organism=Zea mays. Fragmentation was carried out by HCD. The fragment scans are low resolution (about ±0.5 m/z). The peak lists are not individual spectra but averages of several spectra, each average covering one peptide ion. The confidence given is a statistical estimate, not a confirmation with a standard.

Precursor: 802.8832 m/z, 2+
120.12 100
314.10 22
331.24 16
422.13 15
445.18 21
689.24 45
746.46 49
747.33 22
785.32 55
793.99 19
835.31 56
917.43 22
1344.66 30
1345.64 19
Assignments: imm(F) = 120.12 | y(7) = 835.31 | y(13)^2+ = 746.46 | y(12) = 1344.66 | b(8) = 917.43 | y(4)-17 = 445.18 | y(12) isotope = 1345.64 | precursor-18^2+ = 793.99 | b(3)-17 = 331.24
Top candidate: IFSGDIHFPEEADK (confidence 0.90)
Molecular formula: C73H105N17O24 | Calculated monoisotopic mass: 1603.7518 Da | Intensity explained: 68% | Backbone bonds with an ion: 4 of 13 | From protein: DNA-directed RNA polymerase subunit beta'' (rpoC2, P16025) | Residues: 869-882 | Order taken from the database: S3-H7, P9-K14